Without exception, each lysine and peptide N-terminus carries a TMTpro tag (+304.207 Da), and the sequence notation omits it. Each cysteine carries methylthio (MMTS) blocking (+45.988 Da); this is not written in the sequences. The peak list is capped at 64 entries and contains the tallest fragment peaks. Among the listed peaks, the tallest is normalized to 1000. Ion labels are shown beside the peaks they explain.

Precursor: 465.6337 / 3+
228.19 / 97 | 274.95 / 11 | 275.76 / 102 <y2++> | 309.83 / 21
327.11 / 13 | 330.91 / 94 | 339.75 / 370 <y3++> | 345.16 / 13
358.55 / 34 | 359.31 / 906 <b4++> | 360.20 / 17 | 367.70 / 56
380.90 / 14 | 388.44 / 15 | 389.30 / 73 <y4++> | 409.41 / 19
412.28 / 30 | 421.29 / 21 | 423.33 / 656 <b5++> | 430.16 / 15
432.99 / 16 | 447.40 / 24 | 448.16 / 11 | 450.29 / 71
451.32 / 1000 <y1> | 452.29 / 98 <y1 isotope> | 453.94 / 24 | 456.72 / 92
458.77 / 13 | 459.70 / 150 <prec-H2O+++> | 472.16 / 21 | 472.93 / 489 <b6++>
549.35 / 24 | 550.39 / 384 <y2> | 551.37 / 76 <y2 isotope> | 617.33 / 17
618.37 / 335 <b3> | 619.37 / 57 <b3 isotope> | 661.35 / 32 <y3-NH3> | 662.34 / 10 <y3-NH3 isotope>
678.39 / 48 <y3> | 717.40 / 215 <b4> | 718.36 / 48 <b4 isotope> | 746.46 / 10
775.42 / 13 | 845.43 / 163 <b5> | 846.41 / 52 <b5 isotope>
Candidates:
* ELAVQVK (confidence 98%)
Modified residues: only the fixed ones
Monoisotopic mass: 1393.8790 Da
Precursor mass error: +0.2 ppm
Cleavages seen: 4 of 6
Precursor neutral mass: 1393.879 Da
Residues the ladder does not order: E1-A3

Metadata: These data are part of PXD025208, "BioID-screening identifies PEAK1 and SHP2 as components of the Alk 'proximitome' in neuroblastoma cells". The sample was sourced from Homo sapiens. Sample details: strain: neuroblastoma cell line expressing inducible ALK-BirA*; material: cells; extract: streptavidin pull-down of biotinylated proteins. Enzyme: trypsin. Instrument: Orbitrap Fusion Lumos (fragmentation by CID). Fragment tolerance: 0.5 m/z.